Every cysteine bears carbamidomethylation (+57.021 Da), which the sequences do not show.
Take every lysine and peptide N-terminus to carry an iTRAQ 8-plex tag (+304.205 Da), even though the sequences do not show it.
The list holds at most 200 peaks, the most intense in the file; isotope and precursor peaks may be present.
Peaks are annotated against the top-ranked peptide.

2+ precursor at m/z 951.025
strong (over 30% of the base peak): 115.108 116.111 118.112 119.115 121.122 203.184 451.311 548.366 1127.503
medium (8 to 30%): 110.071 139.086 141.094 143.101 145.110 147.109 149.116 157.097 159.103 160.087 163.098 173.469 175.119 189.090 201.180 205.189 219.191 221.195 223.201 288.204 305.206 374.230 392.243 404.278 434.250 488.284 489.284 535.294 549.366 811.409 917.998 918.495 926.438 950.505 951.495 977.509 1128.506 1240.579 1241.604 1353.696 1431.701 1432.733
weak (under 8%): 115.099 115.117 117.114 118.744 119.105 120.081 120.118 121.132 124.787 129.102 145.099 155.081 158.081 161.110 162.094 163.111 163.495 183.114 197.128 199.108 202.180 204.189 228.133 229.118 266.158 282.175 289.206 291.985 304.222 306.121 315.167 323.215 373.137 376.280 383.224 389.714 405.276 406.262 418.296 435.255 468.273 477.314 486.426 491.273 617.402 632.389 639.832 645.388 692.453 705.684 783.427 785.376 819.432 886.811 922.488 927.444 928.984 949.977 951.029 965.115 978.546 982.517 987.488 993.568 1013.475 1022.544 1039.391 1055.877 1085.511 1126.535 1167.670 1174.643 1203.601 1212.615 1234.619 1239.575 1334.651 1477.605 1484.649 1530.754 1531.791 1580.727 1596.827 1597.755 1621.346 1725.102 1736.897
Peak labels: 451.311: y1 +K, 548.366: y2 +P, 434.250: b1 +E, 535.294: b2 +T, 811.409: b4 +FE, 926.438: b5 +D, 1013.475: b6 +S, 1127.503: b7 +N, 1240.579: b8 +L, 1353.696: b9 +I, 1432.733: b10-H2O, 406.262: a1, 115.108: reporter ion, 115.117: reporter ion, 116.111: reporter ion, 117.114: reporter ion, 118.112: reporter ion, 119.105: reporter ion, 119.115: reporter ion, 120.118: reporter ion, 121.122: reporter ion, 435.255: b1 iso1, 549.366: y2 iso1, 927.444: b5 iso1, 1128.506: b7 iso1
Best match: ETFEDSNLIPK (almost certain)
Modifications: only the fixed ones
Elemental formula: C71[13C]14H137N19[15N]2O27
Monoisotopic mass: 1900.0403 Da
Explained intensity: 46%
Backbone bonds with an ion: 9 of 10
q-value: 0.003
Measured neutral mass: 1900.035 Da

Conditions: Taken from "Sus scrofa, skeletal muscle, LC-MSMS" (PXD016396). The biological source of the sample is Sus scrofa domesticus. Sample conditions: run type: fraction series; strain: Duroc x Landrace x Large White crossbred; material: longissimus dorsi skeletal muscle; multiplexed diets: control (1.31% lysine), lysine deficiency (0.83% lysine), lysine rescue, pooled reference; fraction: 8. Peptides were produced with trypsin as the protease. Mass spectrometer Orbitrap Fusion, fragmentation HCD.